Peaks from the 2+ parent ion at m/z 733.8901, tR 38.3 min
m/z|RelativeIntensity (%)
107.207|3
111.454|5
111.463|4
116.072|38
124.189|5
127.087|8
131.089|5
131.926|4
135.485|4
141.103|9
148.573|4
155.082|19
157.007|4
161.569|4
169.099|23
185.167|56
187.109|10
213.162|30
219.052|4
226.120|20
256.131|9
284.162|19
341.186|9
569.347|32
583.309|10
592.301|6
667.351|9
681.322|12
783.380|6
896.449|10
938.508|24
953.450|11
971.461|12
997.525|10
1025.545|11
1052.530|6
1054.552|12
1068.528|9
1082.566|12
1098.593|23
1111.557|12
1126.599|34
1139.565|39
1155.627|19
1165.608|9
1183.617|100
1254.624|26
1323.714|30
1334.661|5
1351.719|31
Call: IVAERPGTNSTGPAP
ID confidence: 99%
Mods: none
Elemental formula: C62H103N19O22
Theoretical neutral mass: 1465.7525 Da
Error: +9.0 ppm
Intensity explained: 77%
Bonds covered: 9 of 14
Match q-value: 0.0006
Protein: Transcription intermediary factor 1-beta (TRIM28, Q13263)
Protein positions: 408-422
Peptide ends: one end was not made by the enzyme
Peak assignments: y1 = 116.07; int. PG-CO = 127.09; int. PG = 155.08; y2-H2O = 169.10; a2 = 185.17; y2 = 187.11; b2 = 213.16; int. GPA = 226.12; int. PGT = 256.13; y3 = 284.16; y4 = 341.19; b5 = 569.35; b12-H2O++ = 583.31; b12++ = 592.30; b14-H2O++ = 667.35; y9-H2O = 783.38; b9 = 938.51; b10 = 1025.55; y11 = 1054.55; a11 = 1098.59; b11 = 1126.60; a12 = 1155.63; b12-H2O = 1165.61; b12 = 1183.62; y13 = 1254.62; a14 = 1323.71; b14-NH3 = 1334.66; b14 = 1351.72

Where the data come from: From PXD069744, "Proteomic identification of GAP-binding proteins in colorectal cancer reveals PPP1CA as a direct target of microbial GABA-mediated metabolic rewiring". Sample from Homo sapiens. Sample details: strain: RKO; material: cell lysate; health: colorectal cancer; treatment: vehicle (DMSO). Enzymatic digestion was performed using trypsin. The instrument in this experiment was Orbitrap Fusion Lumos; ions were fragmented by HCD.